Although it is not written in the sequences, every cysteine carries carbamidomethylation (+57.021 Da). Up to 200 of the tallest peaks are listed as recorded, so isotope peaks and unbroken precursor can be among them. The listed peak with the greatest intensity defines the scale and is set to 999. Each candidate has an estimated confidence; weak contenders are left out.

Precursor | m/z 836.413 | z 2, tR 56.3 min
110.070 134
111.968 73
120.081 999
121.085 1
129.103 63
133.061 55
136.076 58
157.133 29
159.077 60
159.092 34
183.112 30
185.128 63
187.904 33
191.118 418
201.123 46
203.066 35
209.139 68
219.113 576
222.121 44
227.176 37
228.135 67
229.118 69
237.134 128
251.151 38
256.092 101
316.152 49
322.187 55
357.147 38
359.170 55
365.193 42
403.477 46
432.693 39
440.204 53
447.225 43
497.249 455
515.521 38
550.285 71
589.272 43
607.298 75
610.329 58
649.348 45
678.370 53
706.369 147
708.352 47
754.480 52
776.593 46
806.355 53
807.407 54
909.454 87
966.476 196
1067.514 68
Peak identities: y1 at 133.061; y5 at 497.249; y6 at 610.329; y9 at 909.454; y10 at 966.476; y11 at 1067.514; b2 at 219.113; b4 at 447.225; b14++ at 706.369; a2 at 191.118; AL-CO internal at 157.133; SA internal at 159.077; AL internal at 185.128; LD-CO internal at 201.123; DS internal at 203.066; HV-CO internal at 209.139; VGA internal at 228.135; LD internal at 229.118; HV internal at 237.134; LH internal at 251.151; LDS internal at 316.152; ALH internal at 322.187; HVGA internal at 365.193; PMALH internal at 550.285; PMALHV internal at 649.348; immonium H at 110.070; immonium F at 120.081; immonium F M+1 at 121.085
Possible peptides:
  FALDSATGPMALHVGAN [99%]
Modifications: none
Elemental formula: C73H114N20O23S
Matched intensity: 78%
Backbone bonds with an ion: 9 of 16
Measured neutral mass: 1670.811 Da
Stretches of unproven order: F1-A2, L3-D4, S5-A6, P9-A11, H13-V14, G15-A16

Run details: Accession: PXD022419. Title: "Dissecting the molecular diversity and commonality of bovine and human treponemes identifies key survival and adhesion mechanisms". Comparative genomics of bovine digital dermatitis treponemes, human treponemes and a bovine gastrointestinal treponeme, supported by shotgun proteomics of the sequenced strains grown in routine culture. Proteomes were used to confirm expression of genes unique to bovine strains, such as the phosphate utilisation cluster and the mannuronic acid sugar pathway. Sample details: organism: Treponema pedis; material: cell pellet. The protein sample was treated with trypsin for digestion. For these measurements the instrument was Q Exactive.